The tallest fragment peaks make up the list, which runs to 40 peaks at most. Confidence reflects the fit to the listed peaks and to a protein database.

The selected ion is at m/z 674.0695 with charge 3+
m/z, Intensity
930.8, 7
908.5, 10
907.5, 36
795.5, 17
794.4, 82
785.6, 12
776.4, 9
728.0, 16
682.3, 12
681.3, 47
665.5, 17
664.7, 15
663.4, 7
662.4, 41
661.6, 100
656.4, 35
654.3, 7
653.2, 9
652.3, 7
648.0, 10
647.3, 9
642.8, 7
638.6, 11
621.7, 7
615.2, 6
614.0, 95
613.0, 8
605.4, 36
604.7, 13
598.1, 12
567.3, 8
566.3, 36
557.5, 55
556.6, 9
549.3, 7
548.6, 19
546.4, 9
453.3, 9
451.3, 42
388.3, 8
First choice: DLK[TMTpro]PQNLLIDDK[TMTpro] (0.99)
Mods: a TMTpro tag on K3 and a TMTpro tag on K12
Elemental formula: C78[13C]14H156N18[15N]4O27
Precursor mass error: +0.3 ppm
Intensity explained: 66%
Bond coverage: 6 of 11
Residues the ladder does not order: D1-L2, K3-L7
Fragment ions: 451.3 [y1], 566.3 [y2], 681.3 [y3], 794.4 [y4], 907.5 [y5], 598.1 [y10^3], 557.5 [b7^2], 614.0 [b8^2], 728.0 [b10^2], 785.6 [b11^2], 549.3 [y2-NH3], 661.6 [b9-H2O^2 or b3], 776.4 [y4-H2O or b11-H2O^2], 567.3 [y2 M+1], 682.3 [y3 M+1], 795.5 [y4 M+1], 908.5 [y5 M+1]

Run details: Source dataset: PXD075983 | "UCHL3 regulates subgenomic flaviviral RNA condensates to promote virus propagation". Sample: Homo sapiens. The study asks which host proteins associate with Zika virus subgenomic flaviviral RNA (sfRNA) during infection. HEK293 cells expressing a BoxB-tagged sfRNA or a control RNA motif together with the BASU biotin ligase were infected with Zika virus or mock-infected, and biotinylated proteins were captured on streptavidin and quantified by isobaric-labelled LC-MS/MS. Sample details: strain: HEK293; material: streptavidin pulldown of cell lysate; extract: biotinylated proteins (BASU proximity labelling, streptavidin enrichment); mixed conditions: ZIKV sfRNA-BoxB or control RNA motif, Zika virus or mock infection. The digestion used trypsin. Peptides were fragmented with CID and the spectra were recorded on Q Exactive HF. Expect fragment mass errors of up to 0.5 m/z.